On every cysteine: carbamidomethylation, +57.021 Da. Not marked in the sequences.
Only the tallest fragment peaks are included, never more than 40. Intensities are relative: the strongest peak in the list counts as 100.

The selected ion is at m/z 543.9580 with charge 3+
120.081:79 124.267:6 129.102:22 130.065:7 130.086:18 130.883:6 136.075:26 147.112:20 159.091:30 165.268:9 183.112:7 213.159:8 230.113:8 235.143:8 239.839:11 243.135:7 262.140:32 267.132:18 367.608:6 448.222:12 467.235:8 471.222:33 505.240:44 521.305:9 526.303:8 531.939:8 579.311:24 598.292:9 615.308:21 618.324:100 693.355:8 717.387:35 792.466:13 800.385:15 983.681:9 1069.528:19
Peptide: TTQGNIANLVIGWDK - 99%
Modified residues: none
Calculated monoisotopic mass: 1628.8522 Da
Error: -0.0 ppm
Bonds covered: 8 of 14
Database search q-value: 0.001
Protein: DUF2911 domain-containing protein (SAMN05444388_11275, A0A1M5TY20)
Location: 163-177
Organism: Flavobacterium johnsoniae
Order not shown by the fragments: T1-I6, A7-N8
Peak assignments:
120.081 79 unknown
124.267 6 unknown
129.102 22 y(1)-H2O
130.065 7 unknown
130.086 18 y(1)-NH3
130.883 6 unknown
136.075 26 unknown
147.112 20 y(1)
159.091 30 immonium W
165.268 9 unknown
183.112 7 unknown
213.159 8 internal-LV
230.113 8 internal-TQ
235.143 8 unknown
239.839 11 unknown
243.135 7 unknown
262.140 32 y(2)
267.132 18 unknown
367.608 6 unknown
448.222 12 y(3)
467.235 8 unknown
471.222 33 unknown
505.240 44 y(4)
521.305 9 unknown
526.303 8 unknown
531.939 8 unknown
579.311 24 unknown
598.292 9 unknown
615.308 21 b(6)
618.324 100 y(5)
693.355 8 unknown
717.387 35 y(6)
792.466 13 unknown
800.385 15 b(8)
983.681 9 unknown
1069.528 19 unknown

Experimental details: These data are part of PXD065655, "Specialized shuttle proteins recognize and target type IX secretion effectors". The sample material stems from Flavobacterium johnsoniae. Conditions of this sample: strain: CJ1827 (streptomycin-resistant derivative of ATCC 17061); material: cell lysate; medium: Casitone Yeast Extract (CYE); extract: anti-GFP co-immunoprecipitation after DSSO cross-linking. Enzyme: trypsin. Source instrument: Q Exactive Plus. Peaks come from MaxQuant's processed lists, in which most multiply charged fragments are given as 1+.